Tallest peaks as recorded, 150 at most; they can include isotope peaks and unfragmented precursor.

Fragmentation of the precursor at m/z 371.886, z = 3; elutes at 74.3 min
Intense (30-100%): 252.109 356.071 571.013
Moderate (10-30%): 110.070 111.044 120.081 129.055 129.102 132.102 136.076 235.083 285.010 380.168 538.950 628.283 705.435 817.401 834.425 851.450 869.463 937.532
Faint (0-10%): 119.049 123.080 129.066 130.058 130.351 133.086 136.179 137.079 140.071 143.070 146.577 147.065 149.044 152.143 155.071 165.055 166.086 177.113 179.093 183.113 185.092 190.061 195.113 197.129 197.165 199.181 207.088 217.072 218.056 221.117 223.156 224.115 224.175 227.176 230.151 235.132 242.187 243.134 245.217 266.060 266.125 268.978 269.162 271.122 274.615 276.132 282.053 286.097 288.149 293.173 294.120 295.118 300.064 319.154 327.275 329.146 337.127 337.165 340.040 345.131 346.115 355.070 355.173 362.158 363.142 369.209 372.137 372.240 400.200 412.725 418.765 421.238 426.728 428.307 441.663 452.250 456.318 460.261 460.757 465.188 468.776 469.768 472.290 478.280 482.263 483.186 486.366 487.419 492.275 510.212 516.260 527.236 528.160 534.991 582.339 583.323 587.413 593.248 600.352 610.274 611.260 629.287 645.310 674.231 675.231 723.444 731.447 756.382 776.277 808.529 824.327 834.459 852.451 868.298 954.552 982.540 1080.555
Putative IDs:
1) NHQFTKLLI	high, 99%
Modified residues: none
Cleavages seen: 7 of 8
Organism: Homo sapiens
Residues the ladder does not order: N1-H2
Annotation: 110.070 -> imm. H | 120.081 -> imm. F | 132.102 -> y1 | 224.115 -> a2 | 227.176 -> y2-18 | 235.083 -> b2-17 | 252.109 -> b2 | 362.158 -> b3-18 | 363.142 -> b3-17 | 380.168 -> b3 | 456.318 -> int. TKLL | 486.366 -> y4 | 510.212 -> b4-17 | 527.236 -> b4 | 587.413 -> y5 | 610.274 -> b5-18 | 611.260 -> b5-17 | 628.283 -> b5 | 629.287 -> b5 isotope | 756.382 -> b6 | 851.450 -> b7-18 | 852.451 -> b7-18 isotope | 869.463 -> b7 | 954.552 -> a8 | 982.540 -> b8

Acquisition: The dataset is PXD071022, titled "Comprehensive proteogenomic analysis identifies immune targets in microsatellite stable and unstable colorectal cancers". Species of origin: Homo sapiens. The sample: material: primary tumor tissue (colon); clinical group: colorectal adenocarcinoma; extract: HLA class I peptides (W6/32 immunoprecipitation). The workflow contained no protease digestion step. Mass spectrometer used: Orbitrap Ascend.